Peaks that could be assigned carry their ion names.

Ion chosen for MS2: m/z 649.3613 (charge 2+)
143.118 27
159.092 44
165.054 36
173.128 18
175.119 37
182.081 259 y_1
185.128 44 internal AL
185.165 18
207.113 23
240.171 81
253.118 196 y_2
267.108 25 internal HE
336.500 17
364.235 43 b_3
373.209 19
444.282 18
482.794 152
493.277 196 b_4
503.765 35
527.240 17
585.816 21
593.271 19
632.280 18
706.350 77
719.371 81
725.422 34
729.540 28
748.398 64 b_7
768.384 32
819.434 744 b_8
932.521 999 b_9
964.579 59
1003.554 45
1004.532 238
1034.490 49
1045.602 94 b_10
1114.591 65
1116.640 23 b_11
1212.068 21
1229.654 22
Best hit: LIHEPSAALLAY (prob. 99%)
Modified residues: none | Calculated monoisotopic mass: 1296.7078 Da | Precursor error: +0.2 ppm | Backbone bonds with an ion: 7 of 11 | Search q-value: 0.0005 | Species: Mus musculus | Neutral mass: 1296.708 Da | Order not fixed by the main ion series: L1-H3, P5-A7

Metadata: Sample: Mus musculus. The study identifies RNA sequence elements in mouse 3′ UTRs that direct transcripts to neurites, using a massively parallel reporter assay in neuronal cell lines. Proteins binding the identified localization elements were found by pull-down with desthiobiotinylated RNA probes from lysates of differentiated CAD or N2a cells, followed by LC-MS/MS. Sample details: material: RNA pull-down eluate from differentiated neuronal cell lysate; extract: desthiobiotinylated RNA affinity purification. The proteins had been digested by trypsin. Instrument used: Q Exactive HF. The software merged each recognised isotope cluster into one peak at charge 1.